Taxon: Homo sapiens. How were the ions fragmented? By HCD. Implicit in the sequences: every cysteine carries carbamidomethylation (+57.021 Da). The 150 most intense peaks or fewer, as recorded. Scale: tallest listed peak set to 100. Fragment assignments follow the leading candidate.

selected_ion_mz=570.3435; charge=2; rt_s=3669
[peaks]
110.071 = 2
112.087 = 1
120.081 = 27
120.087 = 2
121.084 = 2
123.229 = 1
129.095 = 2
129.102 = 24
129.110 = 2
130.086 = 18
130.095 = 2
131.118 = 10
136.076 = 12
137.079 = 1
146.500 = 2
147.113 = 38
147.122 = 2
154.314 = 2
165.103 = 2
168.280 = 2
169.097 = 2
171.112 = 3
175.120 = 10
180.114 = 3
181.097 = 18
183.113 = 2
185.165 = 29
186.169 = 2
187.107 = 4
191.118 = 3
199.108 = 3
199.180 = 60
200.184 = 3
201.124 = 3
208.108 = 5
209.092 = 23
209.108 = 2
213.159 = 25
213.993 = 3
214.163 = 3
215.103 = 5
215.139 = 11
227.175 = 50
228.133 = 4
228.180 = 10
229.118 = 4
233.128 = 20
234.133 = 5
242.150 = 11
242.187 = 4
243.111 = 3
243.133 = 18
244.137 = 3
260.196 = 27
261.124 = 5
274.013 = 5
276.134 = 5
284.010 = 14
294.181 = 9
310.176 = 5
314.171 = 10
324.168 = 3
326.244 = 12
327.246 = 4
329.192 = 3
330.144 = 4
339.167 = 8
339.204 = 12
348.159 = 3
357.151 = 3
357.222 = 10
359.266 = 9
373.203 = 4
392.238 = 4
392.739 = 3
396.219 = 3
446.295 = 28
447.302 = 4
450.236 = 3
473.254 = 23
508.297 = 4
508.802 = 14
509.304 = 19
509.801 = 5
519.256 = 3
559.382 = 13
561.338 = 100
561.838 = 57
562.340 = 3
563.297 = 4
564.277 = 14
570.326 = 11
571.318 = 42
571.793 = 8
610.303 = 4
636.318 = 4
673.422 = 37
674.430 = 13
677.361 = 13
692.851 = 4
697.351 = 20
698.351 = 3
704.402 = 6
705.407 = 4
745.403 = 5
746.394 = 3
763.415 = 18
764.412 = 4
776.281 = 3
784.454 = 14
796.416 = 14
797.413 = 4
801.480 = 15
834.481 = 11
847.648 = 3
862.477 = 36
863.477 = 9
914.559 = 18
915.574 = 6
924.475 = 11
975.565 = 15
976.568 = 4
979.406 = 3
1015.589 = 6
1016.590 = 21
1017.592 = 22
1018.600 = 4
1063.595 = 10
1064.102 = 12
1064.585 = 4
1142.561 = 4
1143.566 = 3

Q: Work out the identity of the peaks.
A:
y1+: 147.113
y2+: 260.196
y3+: 359.266
y4+: 446.295
y5+: 559.382
y6+: 673.422
y7+: 801.480
y8+: 914.559
b3+: 339.204
y1-H2O+: 129.102
y1-NH3+: 130.086
y2-H2O+: 242.187
y7-NH3+: 784.454
y7-H2O++: 392.238
b2-H2O+: 208.108
b2-NH3+: 209.092
b4-NH3+: 450.236
b5-H2O+: 563.297
b5-NH3+: 564.277
b6-NH3+: 677.361
b7-H2O+: 763.415
b8-H2O+: 862.477
b9-H2O+: 975.565
parent-H2O++: 561.338
y7-H2O++ isotope: 392.739
y4+ isotope: 447.302
parent-H2O++ isotope: 561.838
parent-H2O++ 2nd isotope: 562.340
y6+ isotope: 674.430
b7-H2O+ isotope: 764.412
b8-H2O+ isotope: 863.477
b9-H2O+ isotope: 976.568

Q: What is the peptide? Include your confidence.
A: QPLQNLSVLK, near certain, 99%

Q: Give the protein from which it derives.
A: Maleylacetoacetate isomerase (GSTZ1, O43708), residues 111 to 120.